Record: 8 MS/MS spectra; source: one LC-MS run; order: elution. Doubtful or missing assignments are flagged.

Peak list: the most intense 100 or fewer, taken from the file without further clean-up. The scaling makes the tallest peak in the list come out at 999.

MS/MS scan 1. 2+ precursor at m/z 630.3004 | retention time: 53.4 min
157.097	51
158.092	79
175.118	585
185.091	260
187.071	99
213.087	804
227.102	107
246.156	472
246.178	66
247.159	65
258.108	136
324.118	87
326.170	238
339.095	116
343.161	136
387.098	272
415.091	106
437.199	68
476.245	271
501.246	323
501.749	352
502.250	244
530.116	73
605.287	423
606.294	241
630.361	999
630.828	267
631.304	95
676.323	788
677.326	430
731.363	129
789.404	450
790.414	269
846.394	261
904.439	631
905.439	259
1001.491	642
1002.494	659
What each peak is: [(175.118, "y1+ +R"), (246.156, "y2+ +A"), (476.245, "y4+ +TE"), (605.287, "y5+ +E"), (676.323, "y6+ +A"), (789.404, "y7+ +L"), (904.439, "y8+ +D"), (1001.491, "y9+ +P"), (501.246, "y9++"), (258.108, "b3+ +AGE"), (158.092, "y1-NH3+"), (185.091, "internal PD-CO"), (187.071, "internal GE"), (213.087, "internal PD"), (227.102, "internal EP"), (326.170, "internal PDL"), (247.159, "y2+ isotope"), (501.749, "y9++ isotope"), (502.250, "y9++ 2nd isotope"), (606.294, "y5+ isotope"), (677.326, "y6+ isotope"), (790.414, "y7+ isotope"), (905.439, "y8+ isotope"), (1002.494, "y9+ isotope")]
ID: AGEPDLAETEAR selected as M+1, 99%
Mods: none
Formula: C51H83N15O22
Calculated mass: 1257.5837 Da
Backbone bonds with an ion: 8 of 11

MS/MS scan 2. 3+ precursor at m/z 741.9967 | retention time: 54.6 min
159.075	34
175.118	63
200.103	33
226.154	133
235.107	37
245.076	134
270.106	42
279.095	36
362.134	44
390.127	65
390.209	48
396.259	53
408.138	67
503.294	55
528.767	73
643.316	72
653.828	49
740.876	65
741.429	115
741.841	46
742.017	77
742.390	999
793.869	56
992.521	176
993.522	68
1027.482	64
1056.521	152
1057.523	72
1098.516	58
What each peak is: [(175.118, "y1+ +R"), (390.209, "y3+ +SQ"), (503.294, "y4+ +L"), (1056.521, "y9+"), (528.767, "y9++"), (245.076, "b2+ +ED"), (408.138, "b3+ +Y"), (992.521, "y9-CH4SO+"), (390.127, "b3-H2O+"), (159.075, "internal AS"), (235.107, "internal YA"), (279.095, "internal DY"), (993.522, "y9-CH4SO+ isotope"), (1057.523, "y9+ isotope")]
ID: EDYASAGGTGAGEPTM(ox)AHLSQR selected as M+2, 90%
Mods: oxidation on M16
Formula: C90H140N28O36S
Calculated mass: 2220.9706 Da
Backbone bonds with an ion: 6 of 21

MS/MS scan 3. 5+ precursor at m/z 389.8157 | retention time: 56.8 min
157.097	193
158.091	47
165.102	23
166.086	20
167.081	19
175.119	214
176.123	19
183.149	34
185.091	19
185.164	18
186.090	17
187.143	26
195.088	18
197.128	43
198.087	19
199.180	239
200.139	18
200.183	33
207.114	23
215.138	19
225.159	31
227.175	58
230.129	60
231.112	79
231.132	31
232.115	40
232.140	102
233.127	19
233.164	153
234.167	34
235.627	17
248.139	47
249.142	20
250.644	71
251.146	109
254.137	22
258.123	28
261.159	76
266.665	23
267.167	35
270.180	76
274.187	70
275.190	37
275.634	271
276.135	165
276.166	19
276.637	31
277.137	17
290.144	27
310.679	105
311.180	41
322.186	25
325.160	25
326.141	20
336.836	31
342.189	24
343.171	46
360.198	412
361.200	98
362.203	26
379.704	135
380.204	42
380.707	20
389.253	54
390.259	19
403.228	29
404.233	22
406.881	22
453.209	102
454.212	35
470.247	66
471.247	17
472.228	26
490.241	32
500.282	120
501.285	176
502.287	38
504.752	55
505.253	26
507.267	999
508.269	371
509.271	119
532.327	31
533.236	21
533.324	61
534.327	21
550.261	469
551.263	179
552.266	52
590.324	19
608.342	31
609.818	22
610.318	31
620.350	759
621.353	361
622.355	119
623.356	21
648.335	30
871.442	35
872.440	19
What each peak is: [(175.119, "y1+ +R"), (276.166, "y2+ +T"), (207.114, "y3++ +H"), (470.247, "y4+ +G"), (235.627, "y4++"), (871.442, "y9+"), (504.752, "y10++ +H"), (336.836, "y10+++"), (609.818, "y12++ +PL"), (406.881, "y12+++"), (158.091, "y1-NH3+"), (261.159, "b5-H2O++"), (608.342, "b6-H2O+"), (403.228, "b8-NH3++"), (215.138, "a2+"), (176.123, "y1+ isotope"), (471.247, "y4+ isotope"), (505.253, "y10++ isotope"), (610.318, "y12++ isotope"), (872.440, "y9+ isotope")]
ID: ELAKPSVPLHGSSGIGHTR selected as M+2, 90%
Mods: none
Formula: C84H139N27O26
Calculated mass: 1942.0385 Da
Backbone bonds with an ion: 7 of 18

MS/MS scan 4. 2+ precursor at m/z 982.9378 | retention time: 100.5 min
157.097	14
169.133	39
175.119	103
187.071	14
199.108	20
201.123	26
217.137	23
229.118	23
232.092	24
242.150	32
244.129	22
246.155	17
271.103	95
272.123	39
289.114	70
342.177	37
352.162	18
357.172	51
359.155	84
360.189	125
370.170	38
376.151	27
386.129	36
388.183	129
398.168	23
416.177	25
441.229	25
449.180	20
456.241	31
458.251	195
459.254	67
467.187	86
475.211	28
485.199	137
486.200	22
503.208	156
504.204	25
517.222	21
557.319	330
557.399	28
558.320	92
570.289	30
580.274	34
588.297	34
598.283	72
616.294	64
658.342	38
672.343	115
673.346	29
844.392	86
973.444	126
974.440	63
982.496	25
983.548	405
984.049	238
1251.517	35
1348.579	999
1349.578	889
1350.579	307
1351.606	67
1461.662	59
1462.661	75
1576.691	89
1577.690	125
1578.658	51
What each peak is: [(175.119, "y1+ +R"), (458.251, "y3+ +PW"), (557.319, "y4+ +V"), (672.343, "y5+ +D"), (844.392, "y7+ +GD"), (973.444, "y8+ +E"), (1251.517, "y10+ +YD"), (1348.579, "y11+ +P"), (1461.662, "y12+ +I"), (1576.691, "y13+ +D"), (232.092, "b3+ +SGS"), (289.114, "b4+ +G"), (388.183, "b5+ +V"), (503.208, "b6+ +D"), (616.294, "b7+ +I"), (441.229, "y3-NH3+"), (271.103, "b4-H2O+"), (370.170, "b5-H2O+"), (485.199, "b6-H2O+"), (598.283, "b7-H2O+"), (360.189, "a5+"), (475.211, "a6+"), (588.297, "a7+"), (157.097, "internal GV"), (187.071, "internal EG"), (201.123, "internal DI-CO"), (229.118, "internal DI"), (244.129, "internal SGV"), (272.123, "internal GVD"), (359.155, "internal SGVD"), (376.151, "internal PYD"), (459.254, "y3+ isotope"), (486.200, "b6-H2O+ isotope"), (558.320, "y4+ isotope"), (673.346, "y5+ isotope"), (974.440, "y8+ isotope"), (1349.578, "y11+ isotope"), (1350.579, "y11+ 2nd isotope"), (1462.661, "y12+ isotope"), (1577.690, "y13+ isotope")]
ID: SGSGVDIPYDEGDDVPWR selected as M+1, 99%
Mods: none
Formula: C85H122N22O32
Calculated mass: 1962.8595 Da
Backbone bonds with an ion: 12 of 17

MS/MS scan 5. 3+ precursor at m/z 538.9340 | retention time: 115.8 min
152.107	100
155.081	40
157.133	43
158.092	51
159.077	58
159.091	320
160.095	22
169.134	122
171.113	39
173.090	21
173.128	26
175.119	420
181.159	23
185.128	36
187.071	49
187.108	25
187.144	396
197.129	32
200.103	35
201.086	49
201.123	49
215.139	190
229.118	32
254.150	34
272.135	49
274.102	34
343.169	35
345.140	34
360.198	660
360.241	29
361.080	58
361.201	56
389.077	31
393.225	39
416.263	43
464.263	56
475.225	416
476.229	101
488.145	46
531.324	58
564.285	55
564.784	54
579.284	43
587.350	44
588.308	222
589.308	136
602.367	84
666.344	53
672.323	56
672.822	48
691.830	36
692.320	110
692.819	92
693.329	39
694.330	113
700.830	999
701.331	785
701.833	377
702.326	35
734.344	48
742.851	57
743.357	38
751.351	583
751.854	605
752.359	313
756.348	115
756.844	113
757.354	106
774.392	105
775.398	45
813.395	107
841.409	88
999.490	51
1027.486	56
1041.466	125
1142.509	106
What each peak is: [(175.119, "y1+ +R"), (360.198, "y3+ +AN"), (475.225, "y4+ +D"), (588.308, "y5+ +L"), (774.392, "y6+ +W"), (672.323, "y11++"), (700.830, "y12++ +G"), (751.351, "y13++ +T"), (215.139, "b2+ +LT"), (694.330, "b7+"), (841.409, "b8+ +F"), (1027.486, "b9+ +W"), (158.092, "y1-NH3+"), (272.135, "y2-NH3+"), (343.169, "y3-NH3+"), (691.830, "y12-H2O++"), (692.320, "y12-NH3++"), (742.851, "y13-NH3++"), (197.129, "b2-H2O+"), (254.150, "b3-H2O+"), (187.144, "a2+"), (666.344, "a7+"), (999.490, "a9+"), (157.133, "internal AI-CO"), (159.077, "internal TG"), (185.128, "internal AI"), (187.071, "internal DA"), (201.123, "internal LD-CO"), (229.118, "internal LD"), (159.091, "imm. W"), (160.095, "imm. W isotope"), (361.201, "y3+ isotope"), (476.229, "y4+ isotope"), (589.308, "y5+ isotope"), (672.822, "y11++ isotope"), (692.819, "y12-NH3++ isotope"), (701.331, "y12++ isotope"), (701.833, "y12++ 2nd isotope"), (743.357, "y13-NH3++ isotope"), (751.854, "y13++ isotope"), (752.359, "y13++ 2nd isotope"), (775.398, "y6+ isotope")]
ID: LTGSEAIFWLDANR with a sodium ion in place of a proton (+21.982 Da); the site is not settled, 90%

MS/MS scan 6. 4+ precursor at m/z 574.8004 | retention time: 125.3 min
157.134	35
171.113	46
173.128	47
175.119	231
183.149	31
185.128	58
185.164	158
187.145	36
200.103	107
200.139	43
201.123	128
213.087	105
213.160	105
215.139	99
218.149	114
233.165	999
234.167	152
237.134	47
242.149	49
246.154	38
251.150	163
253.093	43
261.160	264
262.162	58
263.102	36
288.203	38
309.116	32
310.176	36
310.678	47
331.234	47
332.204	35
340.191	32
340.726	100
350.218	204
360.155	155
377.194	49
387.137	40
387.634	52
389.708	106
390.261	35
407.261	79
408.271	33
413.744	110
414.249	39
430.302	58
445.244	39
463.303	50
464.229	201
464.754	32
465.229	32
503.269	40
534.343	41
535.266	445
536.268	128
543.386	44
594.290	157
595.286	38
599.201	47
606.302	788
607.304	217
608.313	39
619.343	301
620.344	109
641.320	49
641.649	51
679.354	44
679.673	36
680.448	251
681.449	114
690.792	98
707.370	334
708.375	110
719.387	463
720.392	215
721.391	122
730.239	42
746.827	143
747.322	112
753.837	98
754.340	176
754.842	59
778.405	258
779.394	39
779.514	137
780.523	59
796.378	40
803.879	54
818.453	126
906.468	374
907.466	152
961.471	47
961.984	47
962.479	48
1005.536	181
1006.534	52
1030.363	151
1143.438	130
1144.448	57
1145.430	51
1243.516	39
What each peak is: [(218.149, "y2+ +AK"), (331.234, "y3+ +L"), (430.302, "y4+ +V"), (543.386, "y5+ +L"), (680.448, "y6+ +H"), (340.726, "y6++"), (779.514, "y7+ +V"), (390.261, "y7++"), (961.471, "y18++"), (641.320, "y18+++"), (261.160, "b2+ +IF"), (200.139, "y2-H2O+"), (201.123, "y2-NH3+"), (233.165, "a2+"), (350.218, "internal IVH"), (463.303, "internal IVHL"), (234.167, "a2+ isotope"), (262.162, "b2+ isotope"), (641.649, "y18+++ isotope"), (681.449, "y6+ isotope"), (780.523, "y7+ isotope")]
ID: IFISSGDHDMADNIVHLVLAK selected as M+1, 90%
Mods: none
Formula: C102H163N27O31S
Calculated mass: 2294.1729 Da
Backbone bonds with an ion: 8 of 20

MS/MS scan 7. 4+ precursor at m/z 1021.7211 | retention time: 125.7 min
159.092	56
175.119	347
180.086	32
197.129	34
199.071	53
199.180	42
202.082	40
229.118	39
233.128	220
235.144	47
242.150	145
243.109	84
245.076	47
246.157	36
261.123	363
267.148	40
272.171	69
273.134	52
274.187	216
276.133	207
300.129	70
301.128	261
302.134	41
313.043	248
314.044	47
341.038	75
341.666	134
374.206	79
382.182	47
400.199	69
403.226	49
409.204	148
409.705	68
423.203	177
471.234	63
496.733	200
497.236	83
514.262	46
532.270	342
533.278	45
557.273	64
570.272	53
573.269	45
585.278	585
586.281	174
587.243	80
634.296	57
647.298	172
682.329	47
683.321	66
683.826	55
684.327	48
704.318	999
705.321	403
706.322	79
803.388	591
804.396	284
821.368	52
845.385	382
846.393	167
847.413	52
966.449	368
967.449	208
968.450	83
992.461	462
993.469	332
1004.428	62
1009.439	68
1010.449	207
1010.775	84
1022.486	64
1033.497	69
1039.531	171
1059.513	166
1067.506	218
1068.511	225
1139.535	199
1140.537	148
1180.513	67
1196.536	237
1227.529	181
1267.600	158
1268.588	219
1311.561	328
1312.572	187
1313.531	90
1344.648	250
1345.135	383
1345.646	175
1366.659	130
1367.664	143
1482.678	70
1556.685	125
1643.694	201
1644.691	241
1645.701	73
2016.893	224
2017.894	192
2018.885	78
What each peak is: [(175.119, "y1+ +R"), (274.187, "y2+ +V"), (403.226, "y3+ +E"), (532.270, "y4+ +E"), (647.298, "y5+ +D"), (704.318, "y6+ +G"), (803.388, "y7+ +V"), (966.449, "y8+ +Y"), (1067.506, "y9+ +T"), (1196.536, "y10+ +E"), (1311.561, "y11+ +D"), (1643.694, "y14+ +SNM"), (2016.893, "y17+ +PYI"), (301.128, "b2+ +HY"), (400.199, "b3+ +V"), (471.234, "b4+ +A"), (585.278, "b5+ +N"), (682.329, "b6+ +P"), (341.666, "b6++"), (845.385, "b7+ +Y"), (423.203, "b7++"), (992.461, "b8+ +F"), (496.733, "b8++"), (1139.535, "b9+ +F"), (570.272, "b9++"), (1267.600, "b10+ +Q"), (634.296, "b10++"), (1366.659, "b11+ +V"), (1033.497, "b18++"), (514.262, "y4-H2O+"), (382.182, "b3-H2O+"), (273.134, "a2+"), (202.082, "internal SN"), (229.118, "internal EV"), (233.128, "internal PY-CO"), (242.150, "internal QL"), (243.109, "internal NQ"), (245.076, "internal DE"), (261.123, "internal PY"), (276.133, "internal FQ"), (300.129, "internal GNQ"), (374.206, "internal LPY"), (683.321, "internal PYFFQ"), (706.322, "internal PYISNM"), (302.134, "b2+ isotope"), (497.236, "b8++ isotope"), (533.278, "y4+ isotope"), (586.281, "b5+ isotope"), (684.327, "internal PYFFQ isotope"), (705.321, "y6+ isotope"), (804.396, "y7+ isotope"), (846.393, "b7+ isotope"), (967.449, "y8+ isotope"), (968.450, "y8+ 2nd isotope"), (993.469, "b8+ isotope"), (1068.511, "y9+ isotope"), (1140.537, "b9+ isotope"), (1312.572, "y11+ isotope"), (1367.664, "b11+ isotope"), (1644.691, "y14+ isotope"), (1645.701, "y14+ 2nd isotope"), (2017.894, "y17+ isotope"), (2018.885, "y17+ 2nd isotope")]
ID: HYVANPYFFQVDTAGNQLPYISNMDETYVGDEEVR selected as M+2, 90%
Mods: none
Formula: C183H261N45O60S
Calculated mass: 4080.8476 Da
Backbone bonds with an ion: 23 of 34

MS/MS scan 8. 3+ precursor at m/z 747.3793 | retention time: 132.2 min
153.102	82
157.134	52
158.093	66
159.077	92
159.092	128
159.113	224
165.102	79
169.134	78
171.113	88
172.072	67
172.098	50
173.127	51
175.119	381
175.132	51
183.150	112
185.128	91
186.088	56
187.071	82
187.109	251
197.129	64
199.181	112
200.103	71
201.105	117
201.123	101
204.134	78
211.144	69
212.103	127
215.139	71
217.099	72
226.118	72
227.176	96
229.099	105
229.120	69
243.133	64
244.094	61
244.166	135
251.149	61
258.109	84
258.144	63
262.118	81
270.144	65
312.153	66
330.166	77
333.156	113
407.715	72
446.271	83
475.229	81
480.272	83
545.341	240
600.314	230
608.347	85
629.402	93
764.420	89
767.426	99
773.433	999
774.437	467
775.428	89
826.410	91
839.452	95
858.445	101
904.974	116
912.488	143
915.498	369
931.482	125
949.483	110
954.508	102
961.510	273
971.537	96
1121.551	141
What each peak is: [(175.119, "y1+ +R"), (446.271, "y4+ +ALS"), (545.341, "y5+ +V"), (773.433, "y7+ +PM"), (961.510, "y9+ +ST"), (1121.551, "y10+ +C(cam)"), (475.229, "b5+"), (858.445, "b9+"), (971.537, "b10+ +L"), (158.093, "y1-NH3+"), (954.508, "b10-NH3+"), (774.437, "y7+ isotope")]
ID: FGVNGVNIGLFC(cam)STPMVALSR selected as M+1, 75% or FGVNGVN(deam)IGLFC(cam)STPMVALSR, 10% or FGVN(deam)GVNIGLFC(cam)STPMVALSR, 5%

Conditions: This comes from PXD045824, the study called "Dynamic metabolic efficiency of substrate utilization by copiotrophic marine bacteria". The study covers Alteromonas macleodii and Ruegeria pomeroyi DSS-3. The sample: strain: DSS-3; material: cells; medium: acetate. Digestion enzyme: trypsin. Which instrument? Orbitrap Fusion.